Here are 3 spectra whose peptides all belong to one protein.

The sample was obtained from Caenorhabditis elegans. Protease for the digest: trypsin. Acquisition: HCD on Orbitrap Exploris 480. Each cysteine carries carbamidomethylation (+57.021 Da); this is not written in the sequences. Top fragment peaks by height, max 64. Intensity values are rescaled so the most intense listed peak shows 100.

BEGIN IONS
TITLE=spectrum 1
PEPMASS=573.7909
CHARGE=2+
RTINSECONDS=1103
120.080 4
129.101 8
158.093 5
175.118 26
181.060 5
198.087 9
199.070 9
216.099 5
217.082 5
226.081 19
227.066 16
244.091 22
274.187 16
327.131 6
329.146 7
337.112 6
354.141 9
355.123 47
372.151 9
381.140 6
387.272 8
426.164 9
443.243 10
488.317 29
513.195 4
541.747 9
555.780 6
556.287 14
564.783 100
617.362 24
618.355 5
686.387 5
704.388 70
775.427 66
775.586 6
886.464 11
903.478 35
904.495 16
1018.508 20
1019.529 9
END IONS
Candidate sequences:
* QDQASETLVR (near certain, 99%)
Fragment assignments:
158.093	y1-NH3
175.118	y1
199.070	int. SE-H2O
216.099	a2
217.082	int. SE
226.081	b2-H2O
227.066	b2-NH3
244.091	b2
274.187	y2
354.141	b3-H2O
355.123	b3-NH3
372.151	b3
387.272	y3
426.164	b4-NH3
443.243	y8-H2O++
488.317	y4
513.195	b5-NH3
564.783	p-H2O++
617.362	y5
686.387	y6-H2O
704.388	y6
775.427	y7
886.464	y8-NH3
903.478	y8
1018.508	y9

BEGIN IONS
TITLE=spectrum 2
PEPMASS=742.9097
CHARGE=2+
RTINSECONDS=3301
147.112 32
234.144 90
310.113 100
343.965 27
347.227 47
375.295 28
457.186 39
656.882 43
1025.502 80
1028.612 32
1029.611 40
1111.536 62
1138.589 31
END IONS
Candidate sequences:
* GDHFEVVQLLLSK (near certain, 99%)
Fragment assignments:
147.112	y1
234.144	y2
310.113	b3
347.227	y3
457.186	b4
656.882	y11++
1025.502	b9
1138.589	b10

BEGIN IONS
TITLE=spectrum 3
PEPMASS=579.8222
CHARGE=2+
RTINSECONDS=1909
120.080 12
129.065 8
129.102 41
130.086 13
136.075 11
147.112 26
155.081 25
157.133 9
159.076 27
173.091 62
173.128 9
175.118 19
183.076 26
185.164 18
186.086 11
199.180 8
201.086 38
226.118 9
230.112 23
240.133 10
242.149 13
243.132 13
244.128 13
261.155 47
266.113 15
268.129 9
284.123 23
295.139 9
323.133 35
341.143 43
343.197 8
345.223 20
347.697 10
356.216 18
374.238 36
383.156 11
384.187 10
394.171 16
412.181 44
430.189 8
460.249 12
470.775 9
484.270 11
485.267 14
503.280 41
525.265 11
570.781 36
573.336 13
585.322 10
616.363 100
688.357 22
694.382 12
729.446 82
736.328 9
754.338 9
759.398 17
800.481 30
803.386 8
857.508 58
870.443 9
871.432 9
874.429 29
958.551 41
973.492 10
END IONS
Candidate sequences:
* EATGAIIEINK (near certain, 99%)
Fragment assignments:
129.065	int. GA
129.102	y1-H2O
130.086	y1-NH3
147.112	y1
159.076	int. TG
173.091	a2
183.076	b2-H2O
201.086	b2
230.112	int. ATG
242.149	int. GAI
243.132	int. IE
244.128	y2-NH3
261.155	y2
284.123	b3-H2O
341.143	b4-H2O
343.197	int. TGAI
356.216	int. IIE
374.238	y3
412.181	b5-H2O
430.189	b5
470.775	y9-H2O++
485.267	y4-H2O
503.280	y4
525.265	b6-H2O
616.363	y5
729.446	y6
800.481	y7
857.508	y8
958.551	y9

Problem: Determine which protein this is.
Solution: Ankyrin repeat and KH domain-containing protein mask-1 (mask-1, Q21920).